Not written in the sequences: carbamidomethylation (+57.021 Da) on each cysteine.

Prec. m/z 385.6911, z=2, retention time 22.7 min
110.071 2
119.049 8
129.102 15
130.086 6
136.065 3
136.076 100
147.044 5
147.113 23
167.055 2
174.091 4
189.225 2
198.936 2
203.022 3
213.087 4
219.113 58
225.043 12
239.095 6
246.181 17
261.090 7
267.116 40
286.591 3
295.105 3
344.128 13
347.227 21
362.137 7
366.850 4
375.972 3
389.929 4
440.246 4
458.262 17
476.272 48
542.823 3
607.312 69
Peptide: YMETVK
Conf.: 99%
Other candidates: nothing close
Modified residues: none
Elemental formula: C34H55N7O11S
Calculated monoisotopic mass: 769.3680 Da
Error: -0.5 ppm
Matched intensity: 74%
Cleavages seen: 5 of 5
From protein: Serine/threonine-protein kinase VRK1 (VRK1, Q99986)
Protein positions: 302-307
Species: Homo sapiens
Order not shown by the fragments: none
Ion assignments: {"129.102": "y1-18", "130.086": "y1-17", "136.076": "Y immonium", "147.113": "y1", "246.181": "y2", "261.090": "int. ME", "267.116": "a2", "344.128": "int. MET-18", "347.227": "y3", "362.137": "int. MET", "458.262": "y4-18", "476.272": "y4", "607.312": "y5"}

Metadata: The sample under study is from Homo sapiens. The protease here was trypsin. The peptide ions were fragmented by HCD.